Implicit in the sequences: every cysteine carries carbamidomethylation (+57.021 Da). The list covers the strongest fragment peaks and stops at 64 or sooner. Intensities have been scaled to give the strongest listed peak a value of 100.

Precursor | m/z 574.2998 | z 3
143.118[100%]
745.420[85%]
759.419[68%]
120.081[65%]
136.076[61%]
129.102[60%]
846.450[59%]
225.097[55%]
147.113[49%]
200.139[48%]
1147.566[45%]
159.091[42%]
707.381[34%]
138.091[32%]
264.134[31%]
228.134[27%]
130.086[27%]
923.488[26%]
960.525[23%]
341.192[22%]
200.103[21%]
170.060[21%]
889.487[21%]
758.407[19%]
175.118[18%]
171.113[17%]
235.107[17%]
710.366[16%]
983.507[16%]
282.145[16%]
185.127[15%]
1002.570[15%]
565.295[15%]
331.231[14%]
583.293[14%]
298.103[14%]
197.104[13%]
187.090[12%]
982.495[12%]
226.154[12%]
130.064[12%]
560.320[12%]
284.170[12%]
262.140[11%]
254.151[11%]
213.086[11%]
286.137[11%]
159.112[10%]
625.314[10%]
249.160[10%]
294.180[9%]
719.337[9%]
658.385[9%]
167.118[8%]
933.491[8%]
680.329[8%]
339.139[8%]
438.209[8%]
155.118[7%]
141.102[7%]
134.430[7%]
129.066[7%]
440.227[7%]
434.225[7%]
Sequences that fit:
#1 NIAQYEASVSNNVAIK | 0.90
Modified residues: none; Molecular formula: C74H121N21O26; Theoretical neutral mass: 1719.8792 Da; Precursor error: -0.9 ppm; Matched intensity: 27%; Cleavages seen: 6 of 15; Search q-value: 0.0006; Precursor neutral mass: 1719.878 Da; Residues the ladder does not order: N1-I2, A3-E6, A7-V9, N11-V13, A14-I15
What each peak is:
143.118[100%] <unassigned>
745.420[85%] <y7>
759.419[68%] <unassigned>
120.081[65%] <unassigned>
136.076[61%] <imm Y>
129.102[60%] <y1-H2O>
846.450[59%] <unassigned>
225.097[55%] <unassigned>
147.113[49%] <y1>
200.139[48%] <a2>
1147.566[45%] <unassigned>
159.091[42%] <unassigned>
707.381[34%] <unassigned>
138.091[32%] <unassigned>
264.134[31%] <unassigned>
228.134[27%] <b2>
130.086[27%] <y1-NH3>
923.488[26%] <unassigned>
960.525[23%] <unassigned>
341.192[22%] <unassigned>
200.103[21%] <unassigned>
170.060[21%] <unassigned>
889.487[21%] <unassigned>
758.407[19%] <unassigned>
175.118[18%] <unassigned>
171.113[17%] <unassigned>
235.107[17%] <unassigned>
710.366[16%] <unassigned>
983.507[16%] <unassigned>
282.145[16%] <b3-NH3>
185.127[15%] <unassigned>
1002.570[15%] <unassigned>
565.295[15%] <unassigned>
331.231[14%] <y3>
583.293[14%] <unassigned>
298.103[14%] <unassigned>
197.104[13%] <unassigned>
187.090[12%] <unassigned>
982.495[12%] <unassigned>
226.154[12%] <unassigned>
130.064[12%] <unassigned>
560.320[12%] <unassigned>
284.170[12%] <unassigned>
262.140[11%] <unassigned>
254.151[11%] <unassigned>
213.086[11%] <unassigned>
286.137[11%] <unassigned>
159.112[10%] <unassigned>
625.314[10%] <unassigned>
249.160[10%] <unassigned>
294.180[9%] <unassigned>
719.337[9%] <b6>
658.385[9%] <y6>
167.118[8%] <unassigned>
933.491[8%] <unassigned>
680.329[8%] <unassigned>
339.139[8%] <unassigned>
438.209[8%] <unassigned>
155.118[7%] <unassigned>
141.102[7%] <unassigned>
134.430[7%] <unassigned>
129.066[7%] <unassigned>
440.227[7%] <unassigned>
434.225[7%] <unassigned>

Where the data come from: Organism of origin: Flavobacterium johnsoniae. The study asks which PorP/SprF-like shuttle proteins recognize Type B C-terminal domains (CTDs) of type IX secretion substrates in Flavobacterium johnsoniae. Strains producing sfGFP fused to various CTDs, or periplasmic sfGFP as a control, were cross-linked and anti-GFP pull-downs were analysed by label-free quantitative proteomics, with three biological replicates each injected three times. Sample details: strain: CJ1827 (streptomycin-resistant derivative of ATCC 17061); material: cell lysate; medium: Casitone Yeast Extract (CYE); extract: anti-GFP co-immunoprecipitation after DSSO cross-linking. Protease for the digest: trypsin. What were the spectra measured on? Q Exactive Plus. The peak lists were processed by MaxQuant, which moves fragments of known charge to their 1+ m/z.